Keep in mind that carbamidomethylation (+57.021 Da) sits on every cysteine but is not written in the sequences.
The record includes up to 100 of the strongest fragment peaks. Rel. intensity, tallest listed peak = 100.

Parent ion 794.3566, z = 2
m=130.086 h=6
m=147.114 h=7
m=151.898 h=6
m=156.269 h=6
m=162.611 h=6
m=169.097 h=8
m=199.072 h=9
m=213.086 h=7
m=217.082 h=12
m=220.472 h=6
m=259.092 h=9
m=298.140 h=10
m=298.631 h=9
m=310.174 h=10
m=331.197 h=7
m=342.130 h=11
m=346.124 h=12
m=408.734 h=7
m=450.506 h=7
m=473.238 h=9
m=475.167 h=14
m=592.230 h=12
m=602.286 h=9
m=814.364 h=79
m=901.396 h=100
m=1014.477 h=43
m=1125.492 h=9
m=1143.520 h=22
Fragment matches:
* 147.114 = y_1
* 310.174 = y_2
* 473.238 = y_3
* 602.286 = y_4
* 814.364 = y_6
* 901.396 = y_7
* 1014.477 = y_8
* 1143.520 = y_9
* 130.086 = y_1-NH3
* 1125.492 = y_9-H2O
* 169.097 = b_2-H2O
* 298.140 = b_3-H2O
* 199.072 = int. SE-H2O
* 213.086 = int. PN[+0.9840]
* 217.082 = int. SE
* 259.092 = int. EE
* 342.130 = int. PN[+0.9840]E
* 346.124 = int. SEE
* 475.167 = int. SEEE
Suggested sequence: VSEEEISPN[+0.9840]EYYK
Probability correct: 0.98
Mods: deamidation on N9 | Elemental formula: C70H102N14O28 | Theoretical neutral mass: 1586.6988 Da | Error: -0.1 ppm | Matched intensity: 85% | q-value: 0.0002 | Species: Trichoplusia ni | Measured neutral mass: 1586.699 Da

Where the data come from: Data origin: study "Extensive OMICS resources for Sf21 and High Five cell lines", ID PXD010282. Species in the dataset: Spodoptera frugiperda and Trichoplusia ni. Sample conditions: strain: High Five; material: cells; extract: tryptic peptides, high pH reversed-phase prefractionated; method: MaxQuant Andromeda peak list, HCD FTMS. Proteolysis: trypsin. Peaks come from MaxQuant's processed lists, in which most multiply charged fragments are given as 1+.